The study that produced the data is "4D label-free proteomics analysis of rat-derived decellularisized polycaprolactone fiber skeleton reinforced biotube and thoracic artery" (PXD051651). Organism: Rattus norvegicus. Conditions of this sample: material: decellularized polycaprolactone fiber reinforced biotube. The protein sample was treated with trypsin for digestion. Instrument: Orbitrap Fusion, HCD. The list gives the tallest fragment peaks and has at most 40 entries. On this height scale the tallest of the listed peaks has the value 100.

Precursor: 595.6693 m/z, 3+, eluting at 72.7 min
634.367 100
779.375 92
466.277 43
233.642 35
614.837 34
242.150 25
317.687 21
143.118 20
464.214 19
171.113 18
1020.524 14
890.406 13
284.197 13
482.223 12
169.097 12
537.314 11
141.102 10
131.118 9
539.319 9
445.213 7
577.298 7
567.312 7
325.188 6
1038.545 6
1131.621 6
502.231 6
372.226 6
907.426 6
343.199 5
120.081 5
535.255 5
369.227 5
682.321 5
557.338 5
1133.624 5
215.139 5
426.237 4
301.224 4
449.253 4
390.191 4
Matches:
1) AGLTLTPPEGTLPAPPPR - 99%
Molecular formula: C81H133N21O24
Monoisotopic mass: 1783.9832 Da
Precursor error: +1.6 ppm
Taxon: Rattus norvegicus
Residues the ladder does not order: A1-L3, L5-T6, P8-T11, P16-R18
Annotation:
634.367 y6+
466.277 y4+
233.642 y4++
614.837 y12++
242.150 b3+
317.687 y6++
143.118 internal GL-CO
171.113 internal GL
482.223 internal PPEGT
169.097 internal PA
537.314 y5+
141.102 internal PA-CO
539.319 b6-H2O+
325.188 b4-H2O+
1038.545 b11+
1131.621 y11+
343.199 b4+
369.227 y3+
1133.624 b12-H2O+
215.139 internal LT
449.253 y4-NH3+